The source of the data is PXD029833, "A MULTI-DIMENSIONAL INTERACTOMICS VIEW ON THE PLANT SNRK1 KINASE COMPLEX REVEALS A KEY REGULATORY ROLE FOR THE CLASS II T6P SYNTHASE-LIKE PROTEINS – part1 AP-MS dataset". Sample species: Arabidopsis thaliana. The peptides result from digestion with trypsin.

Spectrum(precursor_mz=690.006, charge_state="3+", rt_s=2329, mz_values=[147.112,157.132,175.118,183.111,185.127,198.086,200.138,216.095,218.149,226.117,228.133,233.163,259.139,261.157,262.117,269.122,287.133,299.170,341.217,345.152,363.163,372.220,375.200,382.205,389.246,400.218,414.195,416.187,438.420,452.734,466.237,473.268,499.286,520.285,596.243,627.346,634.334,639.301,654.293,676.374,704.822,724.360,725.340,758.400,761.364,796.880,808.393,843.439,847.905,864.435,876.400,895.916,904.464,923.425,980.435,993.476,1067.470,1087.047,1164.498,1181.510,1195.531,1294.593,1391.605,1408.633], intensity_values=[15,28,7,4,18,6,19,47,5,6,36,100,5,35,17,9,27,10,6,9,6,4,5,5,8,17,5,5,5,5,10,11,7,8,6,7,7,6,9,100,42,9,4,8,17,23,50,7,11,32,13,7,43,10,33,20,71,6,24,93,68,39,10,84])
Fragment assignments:
147.112 → y1
389.246 → y3
520.285 → y4
634.334 → y5
808.393 → y7
923.425 → y8
980.435 → y9
1067.470 → y10
1181.510 → y11
1294.593 → y12
1408.633 → y13
704.822 → y13²⁺
761.364 → y14²⁺
796.880 → y15²⁺
261.157 → b2
375.200 → b3
372.220 → y3-NH3
1391.605 → y13-NH3
895.916 → y17-NH3²⁺
233.163 → a2
157.132 → int AI-CO
185.127 → int AI
198.086 → int NT-H2O
200.138 → int IN-CO
216.095 → int NT
228.133 → int IN
262.117 → int FN
269.122 → int NTA-H2O
287.133 → int NTA
299.170 → int AIN
341.217 → int INL
345.152 → int FNT-H2O
363.163 → int FNT
400.218 → int NTAI
Top hit: IFNTAINLNSGDSSNMNKK (0.99)
Chemical formula: C86H142N26O31S | Calculated mass: 2067.0055 Da | Matched intensity: 67% | Bond coverage: 15 of 18 | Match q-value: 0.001 | Observed mass: 2066.996 Da